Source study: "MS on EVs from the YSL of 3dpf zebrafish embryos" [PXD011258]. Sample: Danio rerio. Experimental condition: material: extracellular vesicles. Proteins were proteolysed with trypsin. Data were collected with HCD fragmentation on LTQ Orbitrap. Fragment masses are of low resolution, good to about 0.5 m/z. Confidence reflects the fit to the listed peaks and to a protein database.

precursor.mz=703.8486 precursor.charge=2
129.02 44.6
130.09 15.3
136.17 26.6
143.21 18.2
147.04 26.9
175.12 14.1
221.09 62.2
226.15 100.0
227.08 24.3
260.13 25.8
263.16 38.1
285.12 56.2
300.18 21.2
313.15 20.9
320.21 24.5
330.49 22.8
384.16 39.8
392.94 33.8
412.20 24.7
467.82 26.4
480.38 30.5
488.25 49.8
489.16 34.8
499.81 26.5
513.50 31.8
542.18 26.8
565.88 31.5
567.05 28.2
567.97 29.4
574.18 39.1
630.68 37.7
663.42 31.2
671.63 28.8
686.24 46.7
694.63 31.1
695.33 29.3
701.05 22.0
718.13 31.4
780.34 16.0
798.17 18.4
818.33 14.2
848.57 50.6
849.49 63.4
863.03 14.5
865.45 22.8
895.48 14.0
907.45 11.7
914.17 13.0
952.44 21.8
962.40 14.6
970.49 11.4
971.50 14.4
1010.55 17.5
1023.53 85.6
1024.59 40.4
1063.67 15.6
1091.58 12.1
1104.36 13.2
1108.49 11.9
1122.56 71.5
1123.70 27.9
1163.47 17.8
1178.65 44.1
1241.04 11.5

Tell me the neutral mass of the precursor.
Taking the proton mass 1.00728 off the m/z and then multiplying by 2 gives 1405.683 Da.

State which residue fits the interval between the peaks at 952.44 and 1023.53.
The two peaks differ by 71.09; this matches alanine (A), residue mass 71.04.

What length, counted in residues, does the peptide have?
It contains 12 residues.

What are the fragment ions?
147.04 (y1 +K), 260.13 (y2 +I), 865.45 (y7), 952.44 (y8 +S), 1023.53 (y9 +A), 1122.56 (y10 +V), 285.12 (b2 +M(ox)H), 384.16 (b3 +V), 542.18 (b5 +AS), 1010.55 (b9), 129.02 (y1-H2O), 694.63 (precursor-H2O++), 136.17 (Imm-Y), 1024.59 (y9 13C), 1123.70 (y10 13C)

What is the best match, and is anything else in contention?
M(ox)HVASFAYSHIK - probable, 90%; MH(ox)VASFAYSHIK - unlikely, 10%
The site of the modification is ambiguous.

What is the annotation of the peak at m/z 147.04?
The ion y1 accounts for m/z 147.04: the last residue (K), charge 1+.